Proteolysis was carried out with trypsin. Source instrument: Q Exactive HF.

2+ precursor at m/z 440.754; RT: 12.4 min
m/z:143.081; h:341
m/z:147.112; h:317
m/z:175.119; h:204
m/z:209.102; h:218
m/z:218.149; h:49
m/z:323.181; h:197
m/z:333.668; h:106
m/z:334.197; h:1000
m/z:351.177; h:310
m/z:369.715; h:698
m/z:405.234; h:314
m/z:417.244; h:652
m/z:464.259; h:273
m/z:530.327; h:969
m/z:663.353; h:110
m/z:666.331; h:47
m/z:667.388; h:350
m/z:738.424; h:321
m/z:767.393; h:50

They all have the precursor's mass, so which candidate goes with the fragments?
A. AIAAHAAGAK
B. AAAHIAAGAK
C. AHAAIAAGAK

Option B: AAAHIAAGAK. b and y ions matched: 6 for A, 13 for B and 9 for C.

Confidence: confident, 99%
Peak labels:
147.112  y1
218.149  y2
417.244  y5
530.327  y6
667.388  y7
334.197  y7^2
738.424  y8
369.715  y8^2
405.234  y9^2
143.081  b2
351.177  b4
464.259  b5
663.353  b8
323.181  a4
209.102  internal AH